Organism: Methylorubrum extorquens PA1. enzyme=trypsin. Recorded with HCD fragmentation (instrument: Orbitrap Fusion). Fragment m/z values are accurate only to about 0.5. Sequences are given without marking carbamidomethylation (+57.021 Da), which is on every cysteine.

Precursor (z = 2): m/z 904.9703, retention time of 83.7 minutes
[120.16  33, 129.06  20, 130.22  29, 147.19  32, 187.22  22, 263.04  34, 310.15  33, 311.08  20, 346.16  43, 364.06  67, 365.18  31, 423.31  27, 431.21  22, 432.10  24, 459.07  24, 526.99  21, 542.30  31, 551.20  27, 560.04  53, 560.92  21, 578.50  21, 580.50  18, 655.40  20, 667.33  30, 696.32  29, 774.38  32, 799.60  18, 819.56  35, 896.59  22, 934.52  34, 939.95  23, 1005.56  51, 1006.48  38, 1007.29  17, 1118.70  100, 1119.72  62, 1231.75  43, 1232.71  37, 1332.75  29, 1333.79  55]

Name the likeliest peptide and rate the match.
FDTLTLLADHMQIYK - 0.99

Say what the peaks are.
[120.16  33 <n/a>, 129.06  20 <y_1-H2O>, 130.22  29 <y_1-NH3>, 147.19  32 <y_1>, 187.22  22 <n/a>, 263.04  34 <b_2>, 310.15  33 <y_2>, 311.08  20 <n/a>, 346.16  43 <b_3-H2O>, 364.06  67 <b_3>, 365.18  31 <n/a>, 423.31  27 <y_3>, 431.21  22 <n/a>, 432.10  24 <n/a>, 459.07  24 <y_7-H2O++ or b_4-H2O>, 526.99  21 <n/a>, 542.30  31 <n/a>, 551.20  27 <y_4>, 560.04  53 <y_9++>, 560.92  21 <n/a>, 578.50  21 <b_5>, 580.50  18 <n/a>, 655.40  20 <n/a>, 667.33  30 <y_11++>, 696.32  29 <n/a>, 774.38  32 <y_13++>, 799.60  18 <n/a>, 819.56  35 <y_6>, 896.59  22 <n/a>, 934.52  34 <y_7>, 939.95  23 <n/a>, 1005.56  51 <y_8>, 1006.48  38 <y_8 isotope>, 1007.29  17 <n/a>, 1118.70  100 <y_9>, 1119.72  62 <y_9 isotope>, 1231.75  43 <y_10>, 1232.71  37 <y_10 isotope>, 1332.75  29 <y_11>, 1333.79  55 <n/a>]

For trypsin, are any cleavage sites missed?
None were missed.

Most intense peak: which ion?
Assignment for m/z 1118.70: y_9, i.e. the last 9 residues (LADHMQIYK), charge 1+.